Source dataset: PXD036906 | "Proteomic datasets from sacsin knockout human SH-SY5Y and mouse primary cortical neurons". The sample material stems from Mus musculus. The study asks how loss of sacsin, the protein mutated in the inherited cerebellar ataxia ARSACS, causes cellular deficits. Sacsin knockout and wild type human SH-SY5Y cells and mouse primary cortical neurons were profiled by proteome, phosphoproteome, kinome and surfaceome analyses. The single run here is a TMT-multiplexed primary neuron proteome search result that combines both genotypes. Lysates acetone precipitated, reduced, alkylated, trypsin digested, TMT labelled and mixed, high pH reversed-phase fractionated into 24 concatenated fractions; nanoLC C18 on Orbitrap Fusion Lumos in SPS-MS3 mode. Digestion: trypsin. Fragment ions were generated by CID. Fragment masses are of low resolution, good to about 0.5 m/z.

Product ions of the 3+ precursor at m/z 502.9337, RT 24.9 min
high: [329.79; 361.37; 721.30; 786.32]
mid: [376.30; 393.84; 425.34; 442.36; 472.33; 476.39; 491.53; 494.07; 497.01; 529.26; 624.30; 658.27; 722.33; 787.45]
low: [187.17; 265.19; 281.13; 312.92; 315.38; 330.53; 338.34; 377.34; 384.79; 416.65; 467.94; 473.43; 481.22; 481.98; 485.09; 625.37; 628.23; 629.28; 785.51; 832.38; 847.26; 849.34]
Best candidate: (tmt)-GGGAGEQPPPPSAR
How sure: 0.90
Modifications: a TMT 6/10/11-plex tag on the N-terminus
Calculated monoisotopic mass: 1505.7789 Da
Mass error: +0.2 ppm
Explained intensity: 79%
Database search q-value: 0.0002
Protein: Serine/threonine-protein kinase BRSK1 (Brsk1, Q5RJI5)
Residues: 485-498
Species: Mus musculus
Precursor neutral mass: 1505.779 Da
Fragment annotation: 361.37: y(7)²⁺, 786.32: b(7), 721.30: y(7), 329.79: b(6)²⁺, 393.84: b(7)²⁺, 442.36: b(8)²⁺, 472.33: b(4), 624.30: y(6), 722.33: y(7) M+1, 787.45: b(7) M+1, 658.27: b(6), 425.34: y(8)²⁺, 529.26: b(5), 384.79: b(7)-H2O²⁺, 625.37: y(6) M+1, 473.43: b(4) M+1, 849.34: y(8)